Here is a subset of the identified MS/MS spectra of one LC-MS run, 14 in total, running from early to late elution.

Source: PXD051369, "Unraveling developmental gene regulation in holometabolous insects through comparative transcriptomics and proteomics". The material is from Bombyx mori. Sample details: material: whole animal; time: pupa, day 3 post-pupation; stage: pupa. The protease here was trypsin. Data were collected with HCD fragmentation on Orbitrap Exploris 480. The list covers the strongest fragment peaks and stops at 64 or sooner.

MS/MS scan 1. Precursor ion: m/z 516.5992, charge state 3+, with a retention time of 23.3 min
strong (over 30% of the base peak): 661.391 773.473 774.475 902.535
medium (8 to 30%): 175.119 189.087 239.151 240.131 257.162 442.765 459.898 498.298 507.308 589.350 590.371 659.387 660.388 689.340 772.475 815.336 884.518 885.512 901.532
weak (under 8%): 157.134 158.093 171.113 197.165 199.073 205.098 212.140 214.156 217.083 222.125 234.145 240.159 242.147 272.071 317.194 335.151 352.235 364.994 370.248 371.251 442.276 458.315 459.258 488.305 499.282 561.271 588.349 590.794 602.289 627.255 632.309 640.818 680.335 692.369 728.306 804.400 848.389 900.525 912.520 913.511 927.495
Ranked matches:
- GLPTHDHEGKELSK - 0.90
Formula: C66H106N20O23
Annotation: 171.113 [b2] | 234.145 [y2] | 459.898 [y12^3] | 632.309 [y11-NH3^2] | 640.818 [y11^2] | 661.391 [y6] | 680.335 [y12-H2O^2] | 689.340 [y12^2] | 927.495 [y8]

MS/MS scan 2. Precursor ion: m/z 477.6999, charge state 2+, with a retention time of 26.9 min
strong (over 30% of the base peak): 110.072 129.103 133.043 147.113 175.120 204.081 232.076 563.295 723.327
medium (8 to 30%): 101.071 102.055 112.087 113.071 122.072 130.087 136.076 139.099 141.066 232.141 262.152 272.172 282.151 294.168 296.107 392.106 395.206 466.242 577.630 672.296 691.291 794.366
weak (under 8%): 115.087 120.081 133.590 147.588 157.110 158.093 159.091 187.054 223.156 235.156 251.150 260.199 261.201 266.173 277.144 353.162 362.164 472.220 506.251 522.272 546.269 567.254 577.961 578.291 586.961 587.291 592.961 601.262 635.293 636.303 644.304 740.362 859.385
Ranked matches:
- C(+57.02)AC(+57.02)PAGYR - 0.99
Formula: C38H59N13O12S2
Species: Bombyx mori
Annotation: 112.087 [imm. R-NH3] | 133.043 [a1] | 136.076 [imm. Y] | 157.110 [y1-H2O] | 158.093 [y1-NH3] | 175.120 [y1] | 204.081 [a2] | 232.076 [b2] | 282.151 [y5^2] | 362.164 [y6^2] | 392.106 [b3] | 395.206 [y3] | 466.242 [y4] | 546.269 [y5-NH3] | 563.295 [y5] | 723.327 [y6] | 794.366 [y7]

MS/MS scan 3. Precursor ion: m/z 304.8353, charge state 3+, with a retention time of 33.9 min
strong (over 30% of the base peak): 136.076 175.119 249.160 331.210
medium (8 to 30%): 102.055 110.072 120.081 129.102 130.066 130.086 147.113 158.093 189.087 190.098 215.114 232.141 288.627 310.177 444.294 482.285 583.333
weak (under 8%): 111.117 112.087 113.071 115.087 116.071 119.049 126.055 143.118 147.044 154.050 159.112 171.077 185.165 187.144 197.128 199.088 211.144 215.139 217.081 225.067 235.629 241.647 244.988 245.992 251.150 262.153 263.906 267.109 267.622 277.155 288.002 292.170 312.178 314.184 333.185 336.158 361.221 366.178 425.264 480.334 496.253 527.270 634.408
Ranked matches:
- SELTGLHR - 0.99
Formula: C38H65N13O13
Annotation: 102.055 [imm. E] | 110.072 [imm. H] | 112.087 [imm. R-NH3] | 158.093 [y1-NH3] | 175.119 [y1] | 189.087 [a2] | 217.081 [b2] | 241.647 [y4^2] | 292.170 [y5^2] | 312.178 [y2] | 425.264 [y3] | 482.285 [y4] | 583.333 [y5]

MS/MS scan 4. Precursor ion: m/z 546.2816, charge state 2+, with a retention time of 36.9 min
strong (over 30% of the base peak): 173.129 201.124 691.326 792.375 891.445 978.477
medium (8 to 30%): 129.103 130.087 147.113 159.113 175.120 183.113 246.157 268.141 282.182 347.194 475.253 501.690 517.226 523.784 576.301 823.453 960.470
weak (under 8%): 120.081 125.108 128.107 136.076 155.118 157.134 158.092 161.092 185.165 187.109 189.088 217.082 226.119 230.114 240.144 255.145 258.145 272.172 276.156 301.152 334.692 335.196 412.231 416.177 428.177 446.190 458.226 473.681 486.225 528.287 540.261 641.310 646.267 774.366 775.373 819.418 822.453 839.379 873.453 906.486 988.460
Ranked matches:
- LSVTDTQAEK - 0.99
Formula: C45H78N12O19
Annotation: 129.103 [y1-H2O] | 130.087 [y1-NH3] | 147.113 [y1] | 159.113 [internal SV-CO] | 173.129 [a2] | 183.113 [b2-H2O] | 187.109 [internal SV] | 189.088 [internal TD-CO] | 201.124 [b2] | 217.082 [internal TD] | 230.114 [internal TQ] | 258.145 [y2-H2O] | 276.156 [y2] | 282.182 [b3-H2O] | 301.152 [internal TQA] | 347.194 [y3] | 416.177 [internal DTQA] | 446.190 [internal TDTQ] | 458.226 [y4-NH3] | 475.253 [y4] | 576.301 [y5] | 691.326 [y6] | 774.366 [y7-H2O] | 792.375 [y7] | 891.445 [y8] | 960.470 [y9-H2O] | 978.477 [y9]

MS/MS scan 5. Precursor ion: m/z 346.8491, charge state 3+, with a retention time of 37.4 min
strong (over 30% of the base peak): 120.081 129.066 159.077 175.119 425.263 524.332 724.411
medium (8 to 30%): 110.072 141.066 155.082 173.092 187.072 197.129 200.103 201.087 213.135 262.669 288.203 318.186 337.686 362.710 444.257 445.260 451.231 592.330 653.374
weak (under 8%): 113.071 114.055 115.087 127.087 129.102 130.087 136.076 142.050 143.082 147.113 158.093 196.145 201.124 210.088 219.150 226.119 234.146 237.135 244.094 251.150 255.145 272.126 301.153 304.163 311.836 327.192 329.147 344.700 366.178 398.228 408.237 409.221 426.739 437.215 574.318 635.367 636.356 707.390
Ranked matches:
- DAGAAEVHIR - 0.99
Formula: C43H71N15O15
Annotation: 110.072 [imm. H] | 115.087 [internal AA-CO] | 129.066 [internal AG] | 143.082 [internal AA] | 158.093 [y1-NH3] | 159.077 [a2] | 173.092 [internal AE-CO] | 175.119 [y1] | 187.072 [b2] | 200.103 [internal AGA] | 201.087 [internal AE] | 213.135 [y3^2] | 237.135 [internal VH] | 244.094 [b3] | 251.150 [internal HI] | 262.669 [y4^2] | 272.126 [internal AAE] | 288.203 [y2] | 318.186 [y5-H2O^2] | 327.192 [y5^2] | 329.147 [internal GAAE] | 362.710 [y6^2] | 366.178 [internal EVH] | 398.228 [y7^2] | 408.237 [y3-NH3] | 425.263 [y3] | 426.739 [y8^2] | 437.215 [internal AEVH] | 524.332 [y4] | 635.367 [y5-H2O] | 653.374 [y5] | 707.390 [y6-NH3] | 724.411 [y6]

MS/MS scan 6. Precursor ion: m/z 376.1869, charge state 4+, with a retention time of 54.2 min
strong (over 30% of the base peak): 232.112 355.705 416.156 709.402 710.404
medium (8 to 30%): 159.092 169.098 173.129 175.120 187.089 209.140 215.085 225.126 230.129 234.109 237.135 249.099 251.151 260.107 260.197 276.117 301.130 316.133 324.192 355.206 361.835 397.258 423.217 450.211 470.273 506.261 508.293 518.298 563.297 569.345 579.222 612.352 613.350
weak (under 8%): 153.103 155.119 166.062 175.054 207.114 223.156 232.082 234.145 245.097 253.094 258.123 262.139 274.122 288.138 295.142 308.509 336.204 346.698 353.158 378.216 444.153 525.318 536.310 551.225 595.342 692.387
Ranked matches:
- YHDYPAWVHVSK - 0.90
Formula: C72H96N18O18
Species: Bombyx mori
Annotation: 159.092 [imm. W] | 234.145 [y2] | 301.130 [b2] | 308.509 [y8^3] | 378.216 [y6^2] | 416.156 [b3] | 470.273 [y4] | 551.225 [a4] | 569.345 [y5] | 579.222 [b4]

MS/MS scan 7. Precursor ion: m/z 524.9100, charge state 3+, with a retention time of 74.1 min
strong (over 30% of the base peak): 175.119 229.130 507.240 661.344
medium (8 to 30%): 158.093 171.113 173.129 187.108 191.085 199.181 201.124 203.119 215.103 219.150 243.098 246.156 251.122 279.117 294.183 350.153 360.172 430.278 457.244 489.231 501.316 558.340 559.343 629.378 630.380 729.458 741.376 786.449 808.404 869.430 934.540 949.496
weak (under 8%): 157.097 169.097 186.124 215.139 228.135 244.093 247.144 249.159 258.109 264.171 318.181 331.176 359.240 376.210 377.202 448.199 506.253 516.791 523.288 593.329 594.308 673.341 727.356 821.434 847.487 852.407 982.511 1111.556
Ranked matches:
- MSDQELQFHYFK - 0.99
Formula: C72H101N17O21S
Species: Bombyx mori
Annotation: 191.085 [a2] | 229.130 [y3^2] | 294.183 [y2] | 457.244 [y3] | 594.308 [y4] | 741.376 [y5] | 852.407 [y6-NH3] | 869.430 [y6] | 982.511 [y7] | 1111.556 [y8]

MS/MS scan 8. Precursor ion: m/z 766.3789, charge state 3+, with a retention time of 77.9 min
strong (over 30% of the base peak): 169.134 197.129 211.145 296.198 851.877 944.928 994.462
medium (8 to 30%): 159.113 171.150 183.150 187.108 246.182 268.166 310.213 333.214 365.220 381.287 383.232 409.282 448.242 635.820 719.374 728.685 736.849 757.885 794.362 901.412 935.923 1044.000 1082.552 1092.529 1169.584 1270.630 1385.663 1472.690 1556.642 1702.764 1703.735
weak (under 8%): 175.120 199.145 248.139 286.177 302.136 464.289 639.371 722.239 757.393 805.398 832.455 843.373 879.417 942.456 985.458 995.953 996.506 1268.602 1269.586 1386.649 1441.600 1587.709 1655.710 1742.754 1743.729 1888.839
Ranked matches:
- IPVVSVDDSDTSSYIRDDSVK - 0.99
Formula: C97H157N25O39
Annotation: 159.113 [internal VS-CO] | 169.134 [internal PV-CO] | 171.150 [internal VV-CO] | 183.150 [a2] | 187.108 [internal VS] | 197.129 [internal PV] | 199.145 [internal VV] | 211.145 [b2] | 246.182 [y2] | 268.166 [internal VVS-H2O] | 286.177 [internal VVS] | 296.198 [internal PVV] | 302.136 [internal SVD] | 310.213 [b3] | 333.214 [y3] | 381.287 [a4] | 383.232 [internal PVVS] | 409.282 [b4] | 448.242 [y4] | 635.820 [y11^2] | 719.374 [y6] | 728.685 [y20^3] | 736.849 [y13^2] | 794.362 [y14^2] | 832.455 [y7] | 851.877 [y15^2] | 901.412 [y16^2] | 935.923 [y17-H2O^2] | 944.928 [y17^2] | 985.458 [y18-H2O^2] | 994.462 [y18^2] | 1044.000 [y19^2] | 1082.552 [y9] | 1092.529 [y20^2] | 1169.584 [y10] | 1270.630 [y11] | 1385.663 [y12] | 1472.690 [y13] | 1587.709 [y14] | 1888.839 [y17]

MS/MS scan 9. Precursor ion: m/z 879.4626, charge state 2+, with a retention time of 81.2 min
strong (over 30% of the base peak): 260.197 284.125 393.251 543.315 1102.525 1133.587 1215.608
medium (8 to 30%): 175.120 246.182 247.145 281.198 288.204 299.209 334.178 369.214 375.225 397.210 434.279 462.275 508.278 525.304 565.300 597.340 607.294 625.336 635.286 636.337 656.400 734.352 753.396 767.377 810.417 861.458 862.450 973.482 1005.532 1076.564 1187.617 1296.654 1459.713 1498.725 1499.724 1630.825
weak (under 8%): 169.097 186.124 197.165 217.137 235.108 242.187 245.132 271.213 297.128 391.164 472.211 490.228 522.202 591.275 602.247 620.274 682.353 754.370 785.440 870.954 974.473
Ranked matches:
- KGLYYGAGYELPADLK - 0.99
Formula: C83H124N18O24
Annotation: 169.097 [b2-NH3] | 186.124 [b2] | 242.187 [y2-H2O] | 260.197 [y2] | 271.213 [a3] | 281.198 [b3-H2O] | 284.125 [internal PAD] | 299.209 [b3] | 334.178 [internal GLY] | 375.225 [y3] | 397.210 [internal LPAD] | 434.279 [a4] | 462.275 [b4] | 525.304 [y5-H2O] | 543.315 [y5] | 597.340 [a5] | 625.336 [b5] | 656.400 [y6] | 682.353 [b6] | 753.396 [b7] | 785.440 [y7] | 810.417 [b8] | 870.954 [precursor-NH3^2] | 973.482 [b9] | 1005.532 [y9] | 1076.564 [y10] | 1102.525 [b10] | 1133.587 [y11] | 1187.617 [a11] | 1215.608 [b11] | 1296.654 [y12] | 1459.713 [y13] | 1498.725 [b14] | 1499.724 [b14 isotope]

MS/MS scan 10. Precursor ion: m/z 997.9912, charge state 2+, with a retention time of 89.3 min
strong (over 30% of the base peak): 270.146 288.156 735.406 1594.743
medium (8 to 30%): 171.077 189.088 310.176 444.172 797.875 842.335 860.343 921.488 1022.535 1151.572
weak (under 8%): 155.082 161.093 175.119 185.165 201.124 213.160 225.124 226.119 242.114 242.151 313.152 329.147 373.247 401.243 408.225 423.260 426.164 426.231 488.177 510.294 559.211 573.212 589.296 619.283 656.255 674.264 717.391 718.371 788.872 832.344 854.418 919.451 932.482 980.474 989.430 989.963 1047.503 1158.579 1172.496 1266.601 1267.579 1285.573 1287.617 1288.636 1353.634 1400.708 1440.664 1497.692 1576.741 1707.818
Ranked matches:
- STVLPGSSDETWPQSIYK - 0.99
Formula: C89H135N21O31
Species: Bombyx mori
Annotation: 155.082 [internal PG] | 161.093 [a2] | 171.077 [b2-H2O] | 185.165 [internal VL-CO] | 189.088 [b2] | 201.124 [internal TV] | 213.160 [internal VL] | 226.119 [internal PQ] | 242.114 [internal PGS] | 270.146 [b3-H2O] | 288.156 [b3] | 310.176 [y2] | 313.152 [internal PQS] | 329.147 [internal PGSS] | 373.247 [a4] | 401.243 [b4] | 423.260 [y3] | 444.172 [internal PGSSD] | 510.294 [y4] | 589.296 [internal PQSIY] | 717.391 [y6-H2O] | 718.371 [y6-NH3] | 735.406 [y6] | 788.872 [y14-H2O^2] | 797.875 [y14^2] | 854.418 [y15^2] | 921.488 [y7] | 1022.535 [y8] | 1151.572 [y9] | 1266.601 [y10] | 1353.634 [y11] | 1440.664 [y12] | 1497.692 [y13] | 1576.741 [y14-H2O] | 1594.743 [y14] | 1707.818 [y15]

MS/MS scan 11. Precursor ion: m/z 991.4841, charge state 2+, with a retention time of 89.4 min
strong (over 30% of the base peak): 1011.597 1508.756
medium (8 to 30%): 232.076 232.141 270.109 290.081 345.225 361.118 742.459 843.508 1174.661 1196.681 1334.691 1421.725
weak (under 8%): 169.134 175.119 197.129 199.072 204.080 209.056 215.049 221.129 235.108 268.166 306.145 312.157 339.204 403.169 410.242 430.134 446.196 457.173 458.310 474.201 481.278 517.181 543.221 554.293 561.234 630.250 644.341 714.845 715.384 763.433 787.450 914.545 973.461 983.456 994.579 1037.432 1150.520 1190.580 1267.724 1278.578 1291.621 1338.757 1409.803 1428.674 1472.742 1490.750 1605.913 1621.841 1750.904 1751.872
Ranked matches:
- AC(+57.02)ELSSC(+57.02)YPATGNLLIGR - 0.90
Formula: C83H136N24O28S2
Annotation: 175.119 [y1] | 204.080 [a2] | 232.076 [b2] | 232.141 [y2] | 290.081 [internal C(+57.02)E] | 345.225 [y3] | 361.118 [b3] | 458.310 [y4] | 474.201 [b4] | 543.221 [b5-H2O] | 554.293 [internal PATGNL] | 561.234 [b5] | 630.250 [b6-H2O] | 742.459 [y7] | 843.508 [y8] | 914.545 [y9] | 994.579 [y10-NH3] | 1011.597 [y10] | 1174.661 [y11] | 1334.691 [y12] | 1421.725 [y13] | 1490.750 [y14-H2O] | 1508.756 [y14] | 1621.841 [y15]
Likely interfering peptide: YAAAPVAAAPVAAAPAPIYAR (2+, m/z 991.55): 235.108 [b2] | 306.145 [b3] | 644.341 [b7] | 715.384 [b8] | 787.450 [y7] | 1196.681 [y12] | 1267.724 [y13] | 1338.757 [y14] | 1605.913 [y17]

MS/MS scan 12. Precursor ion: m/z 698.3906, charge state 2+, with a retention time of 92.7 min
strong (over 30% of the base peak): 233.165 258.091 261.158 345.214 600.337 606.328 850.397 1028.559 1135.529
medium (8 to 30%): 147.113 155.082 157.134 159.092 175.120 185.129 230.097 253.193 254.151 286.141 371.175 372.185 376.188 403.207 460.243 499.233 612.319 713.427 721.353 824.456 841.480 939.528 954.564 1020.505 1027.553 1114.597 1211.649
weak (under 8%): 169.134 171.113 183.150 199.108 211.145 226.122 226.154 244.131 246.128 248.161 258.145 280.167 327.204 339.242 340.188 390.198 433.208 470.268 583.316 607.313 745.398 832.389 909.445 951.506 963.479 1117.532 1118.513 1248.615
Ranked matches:
- LAPC(+57.02)LQLPLENK - 0.99
Formula: C62H106N16O18S
Annotation: 147.113 [y1] | 157.134 [a2] | 185.129 [b2] | 244.131 [y2-NH3] | 261.158 [y2] | 340.188 [internal PLE] | 371.175 [internal PC(+57.02)L] | 372.185 [y3-H2O] | 390.198 [y3] | 499.233 [internal PC(+57.02)LQ] | 583.316 [y5-NH3] | 600.337 [y5] | 606.328 [y10^2] | 612.319 [internal PC(+57.02)LQL] | 713.427 [y6] | 824.456 [y7-NH3] | 841.480 [y7] | 954.564 [y8] | 1114.597 [y9] | 1211.649 [y10]

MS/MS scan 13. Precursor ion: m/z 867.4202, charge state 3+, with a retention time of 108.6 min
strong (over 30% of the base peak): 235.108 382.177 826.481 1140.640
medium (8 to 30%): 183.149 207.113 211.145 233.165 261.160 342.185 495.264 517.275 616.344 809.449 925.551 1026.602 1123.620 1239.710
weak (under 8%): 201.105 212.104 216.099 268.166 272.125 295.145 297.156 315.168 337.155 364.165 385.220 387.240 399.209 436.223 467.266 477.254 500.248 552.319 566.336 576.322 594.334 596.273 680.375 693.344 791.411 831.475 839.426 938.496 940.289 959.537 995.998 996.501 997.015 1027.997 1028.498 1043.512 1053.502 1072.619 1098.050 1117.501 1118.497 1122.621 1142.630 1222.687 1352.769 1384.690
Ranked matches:
- MPLGFPLDREIDVPNFYTSNM(+15.99)K - 0.90
Formula: C117H178N28O35S2
Species: Bombyx mori
Annotation: 201.105 [a2] | 342.185 [b3] | 399.209 [b4] | 596.273 [y5] | 839.426 [b15-NH3^2] | 995.998 [y17-CH4SO^2] | 996.501 [y17-CH4SO^2 isotope] | 1027.997 [y17^2] | 1028.498 [y17^2 isotope] | 1053.502 [y9-CH4SO] | 1117.501 [y9] | 1118.497 [y9 isotope] | 1384.690 [b12]
Likely interfering peptide: SFFLVNTVPLVNQQK (2+, m/z 867.49): 235.108 [b2] | 382.177 [b3] | 495.264 [b4] | 517.275 [y4] | 616.344 [y5] | 826.481 [y7] | 925.551 [y8] | 1026.602 [y9] | 1140.640 [y10] | 1239.710 [y11]

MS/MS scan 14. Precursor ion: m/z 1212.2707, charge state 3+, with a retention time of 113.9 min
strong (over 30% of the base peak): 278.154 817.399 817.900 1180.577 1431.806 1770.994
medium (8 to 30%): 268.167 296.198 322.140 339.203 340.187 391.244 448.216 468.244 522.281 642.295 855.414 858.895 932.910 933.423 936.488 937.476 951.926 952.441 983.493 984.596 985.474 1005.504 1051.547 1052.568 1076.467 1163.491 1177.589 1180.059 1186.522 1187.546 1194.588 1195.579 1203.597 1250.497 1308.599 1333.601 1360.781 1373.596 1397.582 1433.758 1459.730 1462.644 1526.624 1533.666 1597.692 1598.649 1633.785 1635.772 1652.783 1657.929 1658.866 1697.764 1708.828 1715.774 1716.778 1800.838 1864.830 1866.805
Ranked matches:
- LSLIASIRPDFFAPELPAVAEFSSGETM(+15.99)GHSADR - 0.90
Formula: C161H248N42O52S
Species: Bombyx mori
Annotation: 268.167 [internal PAV] | 296.198 [b3-H2O] | 322.140 [internal FSS] | 339.203 [internal PAVA] | 340.187 [internal PEL] | 448.216 [y4] | 468.244 [internal PAVAE] | 642.295 [y6] | 932.910 [y18^2] | 1163.491 [y11] | 1186.522 [y12-CH4SO] | 1250.497 [y12] | 1333.601 [y25-H2O^2] | 1360.781 [b12] | 1397.582 [y13] | 1431.806 [b13] | 1526.624 [y14] | 1533.666 [y15-CH4SO] | 1652.783 [y31-NH3^2] | 1708.828 [y32-H2O^2] | 1770.994 [b16] | 1864.830 [y18]